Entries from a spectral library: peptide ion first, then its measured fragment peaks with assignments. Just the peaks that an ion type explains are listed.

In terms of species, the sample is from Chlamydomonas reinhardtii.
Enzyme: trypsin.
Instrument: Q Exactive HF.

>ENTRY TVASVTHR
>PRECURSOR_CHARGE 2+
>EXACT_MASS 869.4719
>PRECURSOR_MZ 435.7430
Mass & relative abundance & annotation \\
173.13 & 19 & a2 \\
175.12 & 4 & y1 \\
201.12 & 5 & b2 \\
295.15 & 1 & y2-NH3 \\
312.18 & 2 & y2 \\
413.23 & 6 & y3 \\
495.27 & 1 & y4-NH3 \\
512.29 & 6 & y4 \\
582.30 & 1 & y5-NH3 \\
599.33 & 23 & y5 \\
652.35 & 10 & y6-H2O \\
670.36 & 100 & y6 \\
$$$$
Confidence: 99%

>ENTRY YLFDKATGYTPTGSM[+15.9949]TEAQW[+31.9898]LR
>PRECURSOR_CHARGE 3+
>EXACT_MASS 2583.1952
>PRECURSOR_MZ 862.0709
Mass & relative abundance & annotation \\
120.08 & 2 & Imm-F \\
136.08 & 9 & Imm-Y \\
171.11 & 2 & internal TP-CO \\
175.12 & 4 & y1 \\
199.11 & 2 & internal TP \\
249.16 & 13 & a2 \\
259.14 & 2 & b2-H2O \\
277.16 & 9 & b2 \\
288.20 & 2 & y2 \\
489.25 & 15 & y3-NH3 \\
506.27 & 10 & y3 \\
634.33 & 8 & y4 \\
703.82 & 4 & y12-H2O++ \\
705.37 & 66 & y5 \\
712.83 & 33 & y12++ \\
738.38 & 8 & b6 \\
821.41 & 12 & b7-H2O \\
834.41 & 57 & y6 \\
917.43 & 19 & y7-H2O \\
935.46 & 100 & y7 \\
1162.55 & 53 & y10-CH4SO \\
1169.53 & 11 & y9 \\
$$$$
Confidence: 90%

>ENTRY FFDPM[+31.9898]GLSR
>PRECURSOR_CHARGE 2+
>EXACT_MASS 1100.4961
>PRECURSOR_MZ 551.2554
Mass & relative abundance & annotation \\
120.08 & 11 & Imm-F \\
175.12 & 4 & y1 \\
201.12 & 2 & internal LS \\
267.15 & 9 & a2 \\
295.15 & 3 & b2 \\
346.67 & 5 & y6++ \\
432.26 & 3 & y4 \\
595.29 & 9 & y5 \\
675.31 & 6 & y6-NH3 \\
692.34 & 100 & y6 \\
807.37 & 17 & y7 \\
$$$$
Confidence: 90%

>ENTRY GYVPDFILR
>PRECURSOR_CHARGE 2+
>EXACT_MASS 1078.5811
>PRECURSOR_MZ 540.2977
Mass & relative abundance & annotation \\
120.08 & 3 & Imm-F \\
136.08 & 4 & Imm-Y \\
175.12 & 5 & y1 \\
193.10 & 8 & a2 \\
221.09 & 9 & b2 \\
360.16 & 4 & internal PDF \\
548.36 & 36 & y4 \\
663.38 & 18 & y5 \\
760.44 & 100 & y6 \\
$$$$
Confidence: 99%

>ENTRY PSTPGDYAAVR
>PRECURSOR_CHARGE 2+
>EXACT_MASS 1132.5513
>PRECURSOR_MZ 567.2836
Mass & relative abundance & annotation \\
157.10 & 1 & a2 \\
167.08 & 5 & b2-H2O \\
175.12 & 3 & y1 \\
185.09 & 2 & b2 \\
268.13 & 5 & b3-H2O \\
270.11 & 1 & internal PGD \\
345.22 & 1 & y3 \\
416.26 & 2 & y4 \\
424.72 & 10 & y8++ \\
466.23 & 1 & y9-H2O++ \\
504.21 & 1 & internal PGDYA \\
579.32 & 25 & y5 \\
694.35 & 13 & y6 \\
751.37 & 31 & y7 \\
831.40 & 2 & y8-NH3 \\
848.43 & 100 & y8 \\
949.46 & 15 & y9 \\
1036.51 & 32 & y10 \\
$$$$
Confidence: 99%